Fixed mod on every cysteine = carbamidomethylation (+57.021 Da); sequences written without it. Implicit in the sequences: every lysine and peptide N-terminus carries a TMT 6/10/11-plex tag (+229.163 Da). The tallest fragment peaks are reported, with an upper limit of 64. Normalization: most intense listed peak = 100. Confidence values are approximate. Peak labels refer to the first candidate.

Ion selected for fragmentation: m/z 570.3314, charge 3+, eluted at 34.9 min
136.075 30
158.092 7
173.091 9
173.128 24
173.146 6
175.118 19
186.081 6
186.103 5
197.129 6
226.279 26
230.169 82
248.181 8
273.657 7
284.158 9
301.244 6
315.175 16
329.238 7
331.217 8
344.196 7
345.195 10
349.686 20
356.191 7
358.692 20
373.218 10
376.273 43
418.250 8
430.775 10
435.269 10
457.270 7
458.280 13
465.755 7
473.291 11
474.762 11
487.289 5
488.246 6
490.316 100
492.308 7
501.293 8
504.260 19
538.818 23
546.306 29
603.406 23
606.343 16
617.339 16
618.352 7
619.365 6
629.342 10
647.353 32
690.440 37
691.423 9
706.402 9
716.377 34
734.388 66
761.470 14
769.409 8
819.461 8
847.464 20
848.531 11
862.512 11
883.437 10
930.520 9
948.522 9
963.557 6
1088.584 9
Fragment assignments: 376.273 y1 +K, 490.316 y2 +N, 603.406 y3 +I, 690.440 y4 +S, 761.470 y5 +A, 862.512 y6 +T, 331.217 b1 +T, 418.250 b2 +S, 546.306 b3 +Q, 647.353 b4 +T, 734.388 b5 +S, 847.464 b6 +L, 948.522 b7 +T, 473.291 y2-NH3, 629.342 b4-H2O, 716.377 b5-H2O, 930.520 b7-H2O, 1088.584 b9-H2O, 173.091 internal TA, 230.169 intact tag
Interpretation: TSQTSLTASINK (prob. 0.99)
PTMs: only the fixed ones | Elemental formula: C67[13C]8H131N17[15N]2O25 | Calculated monoisotopic mass: 1707.9773 Da | Share of listed intensity explained: 54% | Backbone bonds with an ion: 11 of 11 | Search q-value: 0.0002 | Protein match: Soluble lamin-associated protein of 75 kDa (FAM169A, Q9Y6X4) | Species: Homo sapiens

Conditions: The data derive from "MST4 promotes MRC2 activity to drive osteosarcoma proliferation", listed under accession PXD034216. Sampled organism(s): Homo sapiens. Sample conditions: strain: SaOS-2; material: osteosarcoma cells; tmt mix: MST4 overexpression and empty vector control, three replicates each. The peptides result from digestion with trypsin. The fragmentation method was HCD, and the measurements were made on Orbitrap Fusion.